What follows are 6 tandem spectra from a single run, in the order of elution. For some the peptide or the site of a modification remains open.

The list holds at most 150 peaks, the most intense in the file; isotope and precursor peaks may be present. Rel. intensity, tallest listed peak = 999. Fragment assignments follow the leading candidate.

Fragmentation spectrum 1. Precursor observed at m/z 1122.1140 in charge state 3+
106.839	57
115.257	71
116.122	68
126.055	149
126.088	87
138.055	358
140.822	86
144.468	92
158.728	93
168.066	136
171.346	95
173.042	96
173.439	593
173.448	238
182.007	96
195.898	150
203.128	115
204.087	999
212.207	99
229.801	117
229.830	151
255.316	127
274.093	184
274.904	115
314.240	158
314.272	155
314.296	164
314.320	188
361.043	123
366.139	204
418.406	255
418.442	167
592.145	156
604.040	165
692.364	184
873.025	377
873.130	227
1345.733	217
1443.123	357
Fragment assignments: none made
Candidate sequences: unidentified

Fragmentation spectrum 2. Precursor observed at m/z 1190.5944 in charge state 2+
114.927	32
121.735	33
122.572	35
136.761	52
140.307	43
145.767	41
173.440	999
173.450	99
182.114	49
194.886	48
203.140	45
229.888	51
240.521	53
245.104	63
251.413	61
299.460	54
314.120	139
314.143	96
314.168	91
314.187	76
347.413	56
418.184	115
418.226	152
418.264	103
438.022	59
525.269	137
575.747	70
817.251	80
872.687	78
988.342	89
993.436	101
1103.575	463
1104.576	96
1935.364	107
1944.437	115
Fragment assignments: none made
Candidate sequences: unassigned

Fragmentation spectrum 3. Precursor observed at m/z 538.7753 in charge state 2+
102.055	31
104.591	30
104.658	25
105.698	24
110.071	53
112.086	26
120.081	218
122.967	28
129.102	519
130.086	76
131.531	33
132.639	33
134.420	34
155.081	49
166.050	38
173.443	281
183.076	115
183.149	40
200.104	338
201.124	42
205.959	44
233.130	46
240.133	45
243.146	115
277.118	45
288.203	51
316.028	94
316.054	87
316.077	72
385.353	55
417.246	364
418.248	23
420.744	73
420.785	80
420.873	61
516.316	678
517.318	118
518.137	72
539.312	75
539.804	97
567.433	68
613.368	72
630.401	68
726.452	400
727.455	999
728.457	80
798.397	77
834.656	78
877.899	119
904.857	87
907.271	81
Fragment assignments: none made
Candidate sequences: unidentified

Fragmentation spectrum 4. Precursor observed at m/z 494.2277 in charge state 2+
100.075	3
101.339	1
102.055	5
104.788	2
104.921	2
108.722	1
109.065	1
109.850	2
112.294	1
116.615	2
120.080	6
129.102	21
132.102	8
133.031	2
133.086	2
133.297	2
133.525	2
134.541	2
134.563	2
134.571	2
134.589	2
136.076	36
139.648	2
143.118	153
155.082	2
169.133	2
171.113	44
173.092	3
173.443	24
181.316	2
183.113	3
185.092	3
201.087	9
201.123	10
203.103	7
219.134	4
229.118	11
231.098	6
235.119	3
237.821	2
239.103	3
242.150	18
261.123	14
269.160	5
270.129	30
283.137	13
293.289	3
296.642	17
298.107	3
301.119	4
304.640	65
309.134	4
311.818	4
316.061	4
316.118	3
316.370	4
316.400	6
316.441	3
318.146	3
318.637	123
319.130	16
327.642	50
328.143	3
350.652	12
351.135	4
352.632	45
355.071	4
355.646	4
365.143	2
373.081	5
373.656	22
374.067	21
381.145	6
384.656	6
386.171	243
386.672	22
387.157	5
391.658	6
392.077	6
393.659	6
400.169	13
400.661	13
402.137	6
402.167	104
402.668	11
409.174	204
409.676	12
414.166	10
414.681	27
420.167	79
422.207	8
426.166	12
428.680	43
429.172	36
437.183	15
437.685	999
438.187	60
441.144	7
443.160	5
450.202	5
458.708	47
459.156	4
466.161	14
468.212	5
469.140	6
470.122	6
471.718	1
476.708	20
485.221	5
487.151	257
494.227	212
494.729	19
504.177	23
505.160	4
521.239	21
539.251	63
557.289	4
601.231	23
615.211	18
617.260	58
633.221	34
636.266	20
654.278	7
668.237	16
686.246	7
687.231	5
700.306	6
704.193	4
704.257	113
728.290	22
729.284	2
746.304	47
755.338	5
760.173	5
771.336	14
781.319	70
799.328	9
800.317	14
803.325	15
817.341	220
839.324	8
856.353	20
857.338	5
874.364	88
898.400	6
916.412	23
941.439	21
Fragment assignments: none made
Candidate sequences: none found

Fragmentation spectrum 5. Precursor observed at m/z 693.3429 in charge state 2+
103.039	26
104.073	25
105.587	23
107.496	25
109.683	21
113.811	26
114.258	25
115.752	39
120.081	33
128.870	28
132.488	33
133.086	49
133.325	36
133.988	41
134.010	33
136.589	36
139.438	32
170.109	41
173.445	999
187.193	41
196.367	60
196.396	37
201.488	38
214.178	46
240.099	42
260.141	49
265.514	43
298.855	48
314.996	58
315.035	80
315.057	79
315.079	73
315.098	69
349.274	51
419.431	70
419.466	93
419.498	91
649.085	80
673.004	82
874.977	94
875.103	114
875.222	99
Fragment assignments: none made
Candidate sequences: none found

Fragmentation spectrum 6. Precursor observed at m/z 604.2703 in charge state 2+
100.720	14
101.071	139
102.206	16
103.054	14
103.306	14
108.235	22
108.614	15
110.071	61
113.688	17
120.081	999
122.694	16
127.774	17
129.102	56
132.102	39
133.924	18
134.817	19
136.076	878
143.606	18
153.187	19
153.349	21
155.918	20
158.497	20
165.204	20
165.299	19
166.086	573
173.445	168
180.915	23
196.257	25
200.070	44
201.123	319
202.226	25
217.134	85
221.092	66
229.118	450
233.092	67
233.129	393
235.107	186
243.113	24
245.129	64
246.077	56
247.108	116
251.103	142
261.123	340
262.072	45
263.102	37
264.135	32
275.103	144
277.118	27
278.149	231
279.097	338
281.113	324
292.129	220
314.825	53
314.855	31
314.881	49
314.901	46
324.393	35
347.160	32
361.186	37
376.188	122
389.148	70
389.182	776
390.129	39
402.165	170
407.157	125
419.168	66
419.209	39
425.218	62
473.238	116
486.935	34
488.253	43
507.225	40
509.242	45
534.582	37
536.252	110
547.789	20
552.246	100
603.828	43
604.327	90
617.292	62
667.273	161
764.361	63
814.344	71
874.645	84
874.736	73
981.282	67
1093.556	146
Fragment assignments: y(1) = 166.09, y(2) = 281.11, b(2) = 229.12, b(3) = 376.19, b(4) = 473.24, b(6) = 764.36, y(2)-H2O = 263.10, y(6)-H2O = 814.34, a(2) = 201.12, internal PYQ = 389.18, internal QYD = 407.16, internal FPYQ = 536.25, internal PYQY = 552.25, internal PYQYD = 667.27, imm. Q = 101.07, imm. F = 120.08, imm. Y = 136.08
Candidate sequences:
1. VEFPYQYDF	90%

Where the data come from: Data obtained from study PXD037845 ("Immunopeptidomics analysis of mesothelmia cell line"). The biological material was derived from Homo sapiens. Digestion enzyme: none used. The instrument used was Orbitrap Fusion.